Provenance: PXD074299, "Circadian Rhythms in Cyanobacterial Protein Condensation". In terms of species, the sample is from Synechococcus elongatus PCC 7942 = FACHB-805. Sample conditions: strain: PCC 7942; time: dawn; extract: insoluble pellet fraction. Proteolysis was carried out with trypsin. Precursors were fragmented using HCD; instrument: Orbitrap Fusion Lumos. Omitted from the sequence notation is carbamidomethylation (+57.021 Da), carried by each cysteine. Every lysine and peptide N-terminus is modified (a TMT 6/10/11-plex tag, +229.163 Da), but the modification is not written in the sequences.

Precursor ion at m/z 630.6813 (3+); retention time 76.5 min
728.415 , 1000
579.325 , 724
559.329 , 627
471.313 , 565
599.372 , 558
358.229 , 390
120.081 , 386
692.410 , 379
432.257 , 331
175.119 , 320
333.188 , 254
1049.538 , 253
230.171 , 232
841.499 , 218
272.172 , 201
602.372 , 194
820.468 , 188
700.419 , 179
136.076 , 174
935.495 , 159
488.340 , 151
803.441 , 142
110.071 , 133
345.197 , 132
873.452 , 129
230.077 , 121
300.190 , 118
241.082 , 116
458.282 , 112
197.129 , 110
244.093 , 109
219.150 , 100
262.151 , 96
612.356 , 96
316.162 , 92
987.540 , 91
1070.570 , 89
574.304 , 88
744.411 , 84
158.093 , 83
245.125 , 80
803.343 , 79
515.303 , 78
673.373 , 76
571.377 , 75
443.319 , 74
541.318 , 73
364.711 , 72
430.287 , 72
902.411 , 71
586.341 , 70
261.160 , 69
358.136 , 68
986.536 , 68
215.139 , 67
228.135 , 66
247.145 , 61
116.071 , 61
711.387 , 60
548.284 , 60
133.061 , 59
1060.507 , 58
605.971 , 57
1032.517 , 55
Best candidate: QLQEINDQLFVASR (prob. 0.99)
Mods: only the fixed ones; Elemental formula: C80[13C]4H137N22[15N]O26; Precursor error: +0.6 ppm; Explained intensity: 68%; Backbone bonds with an ion: 13 of 13; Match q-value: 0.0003; Measured neutral mass: 1889.022 Da; Residues whose order the peaks leave open: none
Marked peaks: 175.12: y(1)+ | 262.15: y(2)+ | 333.19: y(3)+ | 432.26: y(4)+ | 579.33: y(5)+ | 692.41: y(6)+ | 820.47: y(7)+ | 935.50: y(8)+ | 1049.54: y(9)+ | 358.23: b(1)+ | 471.31: b(2)+ | 599.37: b(3)+ | 728.42: b(4)+ | 841.50: b(5)+ | 1070.57: b(7)+ | 158.09: y(1)-NH3+ | 245.13: y(2)-NH3+ | 316.16: y(3)-NH3+ | 803.44: y(7)-NH3+ | 1032.52: y(9)-NH3+ | 711.39: b(4)-NH3+ | 443.32: a(2)+ | 571.38: a(3)+ | 700.42: a(4)+ | 219.15: internal FV-CO | 228.14: internal IN | 230.08: internal ND | 244.09: internal DQ | 247.15: internal FV | 261.16: internal LF | 358.14: internal NDQ | 120.08: imm(F) | 230.17: tag ion